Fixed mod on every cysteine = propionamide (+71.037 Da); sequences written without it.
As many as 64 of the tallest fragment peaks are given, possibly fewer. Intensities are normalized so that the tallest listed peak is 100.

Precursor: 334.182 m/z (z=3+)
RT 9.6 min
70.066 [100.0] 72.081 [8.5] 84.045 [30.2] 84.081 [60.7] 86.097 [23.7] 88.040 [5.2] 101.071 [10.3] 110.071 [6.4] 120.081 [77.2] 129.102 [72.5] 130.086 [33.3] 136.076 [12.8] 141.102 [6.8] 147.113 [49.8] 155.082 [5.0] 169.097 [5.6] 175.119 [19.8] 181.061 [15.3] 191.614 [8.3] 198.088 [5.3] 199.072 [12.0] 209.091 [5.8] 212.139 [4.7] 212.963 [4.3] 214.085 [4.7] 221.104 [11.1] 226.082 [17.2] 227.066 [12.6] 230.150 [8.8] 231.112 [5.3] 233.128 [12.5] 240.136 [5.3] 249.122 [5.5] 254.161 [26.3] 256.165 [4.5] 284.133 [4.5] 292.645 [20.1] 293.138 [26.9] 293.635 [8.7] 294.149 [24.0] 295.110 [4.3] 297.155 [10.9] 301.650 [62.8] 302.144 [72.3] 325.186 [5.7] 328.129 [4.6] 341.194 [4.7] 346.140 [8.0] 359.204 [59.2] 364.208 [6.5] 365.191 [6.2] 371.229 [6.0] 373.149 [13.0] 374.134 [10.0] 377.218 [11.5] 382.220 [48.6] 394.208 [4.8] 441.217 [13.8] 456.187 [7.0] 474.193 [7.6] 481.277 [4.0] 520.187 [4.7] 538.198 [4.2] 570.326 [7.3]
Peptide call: RPQPYPSR (prob. 95%)
Modified residues: none
Elemental formula: C44H69N15O12
Calculated mass: 999.5250 Da
Matched intensity: 34%
Cleavages seen: 4 of 7
Protein: Thioredoxin-related transmembrane protein 1 (TMX1, Q0Z7W6)
Protein positions: 213-220
Organism: Bos taurus
Stretches of unproven order: R1-P2, P4-Y5, P6-S7
Ion assignments:
y1: 175.12
y3: 359.20
b2: 254.16
b3: 382.22
b3++: 191.61
y3-H2O: 341.19
y5-NH3++: 301.65
b3-H2O: 364.21
b3-NH3: 365.19
immonium P: 70.07
immonium Q-NH3: 84.05
immonium Q: 101.07
immonium Y: 136.08

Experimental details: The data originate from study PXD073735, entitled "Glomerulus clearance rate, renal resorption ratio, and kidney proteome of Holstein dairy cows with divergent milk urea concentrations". Derived from Bos taurus. Sample conditions: strain: German Holstein; material: kidney cortex and medulla; medium: total mixed ration, 15% crude protein. The digesting enzyme was trypsin. The peptides were measured on Q Exactive HF.